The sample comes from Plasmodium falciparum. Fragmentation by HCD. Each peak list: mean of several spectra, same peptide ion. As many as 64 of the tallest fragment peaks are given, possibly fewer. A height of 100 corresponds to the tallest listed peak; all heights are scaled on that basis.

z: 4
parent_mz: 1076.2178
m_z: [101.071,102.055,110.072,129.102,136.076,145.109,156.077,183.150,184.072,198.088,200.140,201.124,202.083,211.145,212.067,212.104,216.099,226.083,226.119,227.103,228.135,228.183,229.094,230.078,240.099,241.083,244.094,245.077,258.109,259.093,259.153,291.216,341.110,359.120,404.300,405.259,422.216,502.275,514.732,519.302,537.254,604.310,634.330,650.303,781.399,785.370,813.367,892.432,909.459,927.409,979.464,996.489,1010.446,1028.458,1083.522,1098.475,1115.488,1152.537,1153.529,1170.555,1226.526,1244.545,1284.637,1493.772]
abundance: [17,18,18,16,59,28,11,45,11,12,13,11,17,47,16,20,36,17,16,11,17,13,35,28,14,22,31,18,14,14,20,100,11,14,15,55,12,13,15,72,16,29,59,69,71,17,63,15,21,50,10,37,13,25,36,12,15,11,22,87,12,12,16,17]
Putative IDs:
1. [iTRAQ4plex]-NYNNYNTSQQEEDDNSFNENDEPLISSSQFDNNK[iTRAQ4plex]	99%
Chemical formula: C173[13C]6H261N49[15N]2O73; Intensity explained: 85%; Cleavages seen: 17 of 33; Order not shown by the fragments: Q9-E22, P23-I25
Ion assignments: 101.071 = Q immonium, 102.055 = E immonium, 136.076 = Y immonium, 145.109 = intact tag, 183.150 = int PL-CO, 184.072 = int NS-H2O, 198.088 = int NT-H2O, 201.124 = int IS, 202.083 = int NS, 211.145 = int PL, 216.099 = int NT, 226.083 = int NE-H2O, 227.103 = int EP, 229.094 = int NN, 230.078 = int DN, 240.099 = int QE-H2O, 241.083 = int EE-H2O, 244.094 = int NE, 245.077 = int ED, 258.109 = int QE, 259.093 = int EE, 259.153 = b1, 291.216 = y1, 341.110 = int END-H2O, 359.120 = int END, 405.259 = y2, 422.216 = b2, 502.275 = y3-NH3, 519.302 = y3, 634.330 = y4, 650.303 = b4, 781.399 = y5, 785.370 = a5, 813.367 = b5, 892.432 = y6-NH3, 909.459 = y6, 927.409 = b6, 979.464 = y7-NH3, 996.489 = y7, 1010.446 = b7-H2O, 1028.458 = b7, 1083.522 = y8, 1115.488 = b8, 1152.537 = y9-H2O, 1153.529 = y9-NH3, 1170.555 = y9, 1226.526 = b9-NH3, 1493.772 = y12